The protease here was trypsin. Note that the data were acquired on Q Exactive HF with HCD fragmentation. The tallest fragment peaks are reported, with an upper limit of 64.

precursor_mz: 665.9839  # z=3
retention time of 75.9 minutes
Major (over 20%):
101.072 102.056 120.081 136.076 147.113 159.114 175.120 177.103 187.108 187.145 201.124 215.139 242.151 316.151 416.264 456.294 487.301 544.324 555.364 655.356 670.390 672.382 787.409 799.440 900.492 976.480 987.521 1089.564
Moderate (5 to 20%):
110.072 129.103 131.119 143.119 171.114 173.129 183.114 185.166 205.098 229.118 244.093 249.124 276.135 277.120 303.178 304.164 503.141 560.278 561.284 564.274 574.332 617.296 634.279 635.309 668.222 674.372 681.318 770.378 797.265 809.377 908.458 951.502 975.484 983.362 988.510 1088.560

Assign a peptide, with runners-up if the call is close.
SVEFEEM(ox)DILDQGALQR (confidence 0.99)

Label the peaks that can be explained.
159.114 -> a2, 787.409 -> y7, 544.324 -> y5, 900.492 -> y8, 120.081 -> F immonium, 672.382 -> y6, 175.120 -> y1, 187.108 -> b2, 242.151 -> internal LQ, 201.124 -> internal VE-CO, 655.356 -> y6-NH3, 102.056 -> E immonium, 416.264 -> y3, 316.151 -> b3, 101.072 -> Q immonium, 487.301 -> y4, 983.362 -> b8, 303.178 -> y2, 244.093 -> internal DQ, 229.118 -> internal VE, 770.378 -> y7-NH3, 277.120 -> internal EF, 249.124 -> internal EF-CO

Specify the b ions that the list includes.
b2, b3 and b8.

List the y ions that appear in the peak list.
y1, y2, y3, y4, y5, y6, y7 and y8.

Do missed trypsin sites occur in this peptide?
Zero.

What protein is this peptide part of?
UDP-glucose 4-epimerase (GALE, Q14376), residues 59 to 75.